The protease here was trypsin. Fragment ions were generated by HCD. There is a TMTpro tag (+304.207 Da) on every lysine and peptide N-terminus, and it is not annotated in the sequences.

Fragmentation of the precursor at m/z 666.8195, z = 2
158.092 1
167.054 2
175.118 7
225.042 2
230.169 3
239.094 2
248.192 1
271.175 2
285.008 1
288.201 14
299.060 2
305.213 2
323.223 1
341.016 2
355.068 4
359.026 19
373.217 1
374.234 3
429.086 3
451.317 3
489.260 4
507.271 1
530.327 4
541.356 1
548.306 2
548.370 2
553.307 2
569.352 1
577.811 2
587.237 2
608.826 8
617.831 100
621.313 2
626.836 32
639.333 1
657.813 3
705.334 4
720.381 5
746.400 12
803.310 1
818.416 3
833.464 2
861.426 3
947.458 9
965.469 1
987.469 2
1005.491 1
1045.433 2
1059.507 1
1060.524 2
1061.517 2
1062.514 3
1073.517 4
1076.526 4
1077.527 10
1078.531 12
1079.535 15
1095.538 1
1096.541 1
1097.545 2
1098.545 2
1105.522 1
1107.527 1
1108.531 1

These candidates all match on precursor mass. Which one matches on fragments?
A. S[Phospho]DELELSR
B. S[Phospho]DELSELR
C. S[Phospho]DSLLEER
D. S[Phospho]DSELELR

Answer: D, S[Phospho]DSELELR.

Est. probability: 99%
Labelled peaks: {"617.831": "p-H3PO4++", "288.201": "y2", "746.400": "y6", "947.458": "b6-H3PO4", "175.118": "y1", "489.260": "b2-H3PO4", "530.327": "y4", "705.334": "b4-H3PO4", "657.813": "p-H2O++", "861.426": "y7", "818.416": "b5-H3PO4", "305.213": "intact tag", "1045.433": "b6", "587.237": "b2", "271.175": "y2-NH3", "803.310": "b4", "158.092": "y1-NH3"}